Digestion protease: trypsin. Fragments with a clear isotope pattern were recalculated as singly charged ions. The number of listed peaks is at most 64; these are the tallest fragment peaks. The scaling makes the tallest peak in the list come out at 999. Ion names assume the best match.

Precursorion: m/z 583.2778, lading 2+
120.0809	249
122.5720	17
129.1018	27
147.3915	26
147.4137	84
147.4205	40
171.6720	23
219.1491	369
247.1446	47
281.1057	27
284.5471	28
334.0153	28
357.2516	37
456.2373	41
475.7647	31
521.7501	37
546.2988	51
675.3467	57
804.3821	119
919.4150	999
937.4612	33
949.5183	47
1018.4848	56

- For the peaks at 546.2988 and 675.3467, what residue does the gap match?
  The gap equals 129.0479 and corresponds to glutamate (E), which has a residue mass of 129.0426.

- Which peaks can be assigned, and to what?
  120.0809 immonium F, 219.1491 a2, 247.1446 b2, 546.2988 y5, 675.3467 y6, 804.3821 y7, 919.4150 y8, 1018.4848 y9

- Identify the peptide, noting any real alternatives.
  FVDEENSLGR (confidence 0.99)

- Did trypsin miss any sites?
  No, none.